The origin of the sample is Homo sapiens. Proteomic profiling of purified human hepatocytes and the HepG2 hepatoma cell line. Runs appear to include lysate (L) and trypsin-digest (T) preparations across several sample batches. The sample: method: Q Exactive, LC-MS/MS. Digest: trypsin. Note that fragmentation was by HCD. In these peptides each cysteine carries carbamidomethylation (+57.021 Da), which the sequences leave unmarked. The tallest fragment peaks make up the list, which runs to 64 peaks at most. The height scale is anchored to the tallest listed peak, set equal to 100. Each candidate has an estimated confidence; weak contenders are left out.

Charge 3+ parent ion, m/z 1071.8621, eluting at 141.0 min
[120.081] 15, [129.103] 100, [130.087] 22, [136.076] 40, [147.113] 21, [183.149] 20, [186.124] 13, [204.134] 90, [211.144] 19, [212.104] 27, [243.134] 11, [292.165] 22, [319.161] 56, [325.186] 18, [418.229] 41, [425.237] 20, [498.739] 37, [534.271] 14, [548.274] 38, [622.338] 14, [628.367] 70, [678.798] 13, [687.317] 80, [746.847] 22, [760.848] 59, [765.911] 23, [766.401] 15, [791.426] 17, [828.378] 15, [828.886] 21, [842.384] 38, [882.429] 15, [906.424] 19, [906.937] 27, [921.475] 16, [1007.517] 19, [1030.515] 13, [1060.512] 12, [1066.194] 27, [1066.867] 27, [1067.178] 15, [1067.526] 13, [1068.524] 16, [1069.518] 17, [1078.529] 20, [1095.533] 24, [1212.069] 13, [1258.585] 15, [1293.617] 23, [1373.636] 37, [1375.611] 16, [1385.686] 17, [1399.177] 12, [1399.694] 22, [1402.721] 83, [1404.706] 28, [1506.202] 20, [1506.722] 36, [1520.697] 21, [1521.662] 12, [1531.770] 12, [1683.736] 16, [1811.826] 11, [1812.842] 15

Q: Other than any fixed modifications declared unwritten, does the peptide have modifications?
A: Negative.

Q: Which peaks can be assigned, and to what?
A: 120.08 = Imm-F, 129.10 = y1-H2O, 130.09 = y1-NH3, 136.08 = Imm-Y, 147.11 = y1, 183.15 = PI-CO internal, 186.12 = y2-H2O, 204.13 = y2, 211.14 = PI internal, 212.10 = PN internal, 292.17 = YK internal, 319.16 = y3, 325.19 = PNL internal, 418.23 = y4, 425.24 = PIVD internal, 498.74 = b9++, 548.27 = b10++, 622.34 = b6, 628.37 = y6, 678.80 = b12-NH3++, 687.32 = b12++, 760.85 = b13++, 765.91 = y14++, 791.43 = y7, 842.38 = b14++, 882.43 = b8, 906.42 = b15++, 1007.52 = y9, 1060.51 = y10-H2O, 1066.19 = p-NH3+++, 1068.52 = b18++, 1078.53 = y10, 1095.53 = b10, 1212.07 = b21++, 1258.59 = b11, 1293.62 = b22++, 1373.64 = b12, 1385.69 = y13-NH3, 1402.72 = y13, 1520.70 = b13, 1683.74 = b14, 1811.83 = b15, 1812.84 = b15 M+1

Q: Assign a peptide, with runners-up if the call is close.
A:
#1 GLRGTHMENVYDFYKPNLASEYPIVDGK (confidence 99%)

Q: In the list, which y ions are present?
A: y1, y2, y3, y4, y6, y7, y9, y10, y13 and y14.